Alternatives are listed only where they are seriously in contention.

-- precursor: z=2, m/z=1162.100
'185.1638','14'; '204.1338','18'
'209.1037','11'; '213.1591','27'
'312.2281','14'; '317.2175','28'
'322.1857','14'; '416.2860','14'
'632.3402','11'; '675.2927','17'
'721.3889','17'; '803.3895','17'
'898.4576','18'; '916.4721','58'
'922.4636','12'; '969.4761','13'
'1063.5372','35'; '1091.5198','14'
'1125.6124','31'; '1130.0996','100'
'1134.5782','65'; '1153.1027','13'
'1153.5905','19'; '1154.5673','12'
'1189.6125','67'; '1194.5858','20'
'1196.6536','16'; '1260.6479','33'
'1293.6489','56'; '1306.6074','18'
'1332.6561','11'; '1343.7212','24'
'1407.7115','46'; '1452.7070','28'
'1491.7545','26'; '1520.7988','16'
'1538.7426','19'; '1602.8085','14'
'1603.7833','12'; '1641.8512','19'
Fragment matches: VL-CO internal (185.1638), y2 (204.1338), VL internal (213.1591), y3 (317.2175), y4 (416.2860), b7 (675.2927), y7 (721.3889), b8 (803.3895), b9-H2O (898.4576), b9 (916.4721), b10 (1063.5372), y11-CH4SO (1125.6124), precursor-CH4SO++ (1130.0996), b11 (1134.5782), precursor-NH3++ (1153.5905), y11 (1189.6125), y12-CH4SO (1196.6536), y12 (1260.6479), y13-CH4SO (1343.7212), y13 (1407.7115), y14 (1520.7988), b15 (1602.8085)
Ranked matches:
  VSTSQGDKIFAPEEISAM(ox)VLGK (confidence 90%)
PTMs: oxidation on M18
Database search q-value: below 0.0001
Source protein: Delta-aminolevulinic acid dehydratase (100120866, A0A7M7G5S9)
Position in protein: 437-458
Organism: Nasonia vitripennis
Order not fixed by the main ion series: V1-D7, P12-I15, S16-M18, G21-K22

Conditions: The biological source of the sample is Nasonia vitripennis. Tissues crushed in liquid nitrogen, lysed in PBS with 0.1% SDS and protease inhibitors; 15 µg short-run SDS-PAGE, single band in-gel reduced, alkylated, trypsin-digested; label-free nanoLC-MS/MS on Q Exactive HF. Protease: trypsin. Acquired on Q Exactive HF.